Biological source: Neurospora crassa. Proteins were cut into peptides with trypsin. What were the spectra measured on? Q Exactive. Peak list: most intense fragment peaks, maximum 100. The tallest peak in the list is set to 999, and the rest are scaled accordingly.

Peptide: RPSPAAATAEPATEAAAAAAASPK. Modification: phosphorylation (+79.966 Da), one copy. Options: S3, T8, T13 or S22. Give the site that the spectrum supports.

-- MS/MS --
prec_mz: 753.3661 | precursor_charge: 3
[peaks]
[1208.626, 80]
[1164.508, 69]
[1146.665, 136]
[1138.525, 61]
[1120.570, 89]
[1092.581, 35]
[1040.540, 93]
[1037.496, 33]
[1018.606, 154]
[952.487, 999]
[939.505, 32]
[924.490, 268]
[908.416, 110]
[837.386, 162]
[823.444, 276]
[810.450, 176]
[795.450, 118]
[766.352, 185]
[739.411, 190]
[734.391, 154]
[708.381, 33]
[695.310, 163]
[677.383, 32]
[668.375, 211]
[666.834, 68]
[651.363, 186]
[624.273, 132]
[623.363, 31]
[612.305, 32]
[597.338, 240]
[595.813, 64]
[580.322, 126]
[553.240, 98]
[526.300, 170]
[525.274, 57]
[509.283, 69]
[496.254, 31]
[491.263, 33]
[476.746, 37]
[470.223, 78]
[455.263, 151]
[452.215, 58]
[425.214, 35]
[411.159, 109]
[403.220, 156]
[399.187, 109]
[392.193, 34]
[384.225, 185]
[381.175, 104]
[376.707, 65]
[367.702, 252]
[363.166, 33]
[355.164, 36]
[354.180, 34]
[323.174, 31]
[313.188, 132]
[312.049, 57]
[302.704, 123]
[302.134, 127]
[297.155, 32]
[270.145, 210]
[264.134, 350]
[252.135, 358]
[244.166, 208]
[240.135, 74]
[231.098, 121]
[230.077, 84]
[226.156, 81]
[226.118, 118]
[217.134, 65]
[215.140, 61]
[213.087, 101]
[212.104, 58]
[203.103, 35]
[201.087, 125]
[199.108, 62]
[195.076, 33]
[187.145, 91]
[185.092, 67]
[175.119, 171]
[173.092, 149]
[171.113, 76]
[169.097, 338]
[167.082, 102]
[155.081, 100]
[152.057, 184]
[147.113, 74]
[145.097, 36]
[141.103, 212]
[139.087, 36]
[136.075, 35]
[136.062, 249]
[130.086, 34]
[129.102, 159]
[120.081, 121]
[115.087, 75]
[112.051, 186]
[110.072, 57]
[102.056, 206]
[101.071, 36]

On the basis of y7 at 695.310, y8 at 766.352 and y9 at 837.386, the site that fits is S22, not T13. S22, not T8, is consistent with y8 at 766.352, b9 at 823.444 and b10 at 952.487. b7 at 651.363, b9 at 823.444 and b10 at 952.487: consistent with S22, not with S3. Modification site S22, peptide RPSPAAATAEPATEAAAAAAAS(+79.97)PK.

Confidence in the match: very strong
Marked peaks: b10 = 952.487; int. PAT-H2O = 252.135; int. PA = 169.097; b9 = 823.444; a10 = 924.490; b8-H2O 2+ = 367.702; y7-H3PO4 = 597.338; int. PA-CO = 141.103; y8-H3PO4 = 668.375; int. PAT = 270.145; y2 = 244.166; imm E = 102.056; y9-H3PO4 = 739.411; b7 = 651.363; y8 = 766.352; y4-H3PO4 = 384.225; y10-H3PO4 = 810.450; y6-H3PO4 = 526.300; y7 = 695.310; y9 = 837.386; y1-H2O = 129.102; b9-H2O 2+ = 403.220; b8-H2O = 734.391; y5-H3PO4 = 455.263; int. AT = 173.092; y3-H3PO4 = 313.188; y6 = 624.273; int. TAE = 302.134; b6 = 580.322; int. AE = 201.087; int. TE = 231.098; a9 = 795.450; y10 = 908.416; int. TAEP = 399.187; y3 = 411.159; int. PS-H2O = 167.082; int. TE-H2O = 213.087; int. AT-H2O = 155.081; y5 = 553.240; y12-H3PO4 = 1040.540; b12 = 1120.570; y2-H2O = 226.156; y14-H3PO4 = 1208.626; int. PATEA = 470.223; int. PAA = 240.135; y1 = 147.113; b5 = 509.283; b14-H2O 2+ = 666.834; int. PS = 185.092; b8 2+ = 376.707; y12 = 1138.525; b11 2+ = 525.274; b10 2+ = 476.746; int. AT-CO = 145.097; a12 = 1092.581; int. TE-CO = 203.103; y1-NH3 = 130.086; a7 = 623.363